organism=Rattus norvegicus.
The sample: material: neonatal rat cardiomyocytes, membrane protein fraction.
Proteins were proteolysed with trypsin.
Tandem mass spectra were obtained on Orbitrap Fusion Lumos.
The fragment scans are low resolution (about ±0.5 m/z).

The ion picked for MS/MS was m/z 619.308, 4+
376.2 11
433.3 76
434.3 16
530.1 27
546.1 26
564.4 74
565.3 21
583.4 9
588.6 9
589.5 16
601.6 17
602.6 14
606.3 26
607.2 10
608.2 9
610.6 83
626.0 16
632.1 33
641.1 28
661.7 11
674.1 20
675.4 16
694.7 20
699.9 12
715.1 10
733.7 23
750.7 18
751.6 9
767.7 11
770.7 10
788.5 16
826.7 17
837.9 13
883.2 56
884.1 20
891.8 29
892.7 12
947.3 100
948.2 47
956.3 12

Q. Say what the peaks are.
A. y(3) 376.2, y(4) 433.3, y(4) iso1 434.3, y(5) 564.4, y(5) iso1 565.3, y(11) 2+ 606.3, y(19) 3+ 699.9, y(20) 3+ 733.7, b(13) 2+ 750.7, b(21) 3+ 767.7, b(17) 2+ 956.3

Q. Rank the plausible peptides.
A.
1. EFTDSQLQEGKHVIGLQMGSNR [99%]

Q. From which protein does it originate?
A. Transgelin (Tagln, P31232), residues 162 to 183.

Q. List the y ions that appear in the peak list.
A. y3, y4, y5, y11, y19 and y20.

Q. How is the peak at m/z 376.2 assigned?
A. The peak at m/z 376.2 is y(3): the last 3 residues (SNR), charge 1+.

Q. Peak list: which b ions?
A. b13, b17 and b21.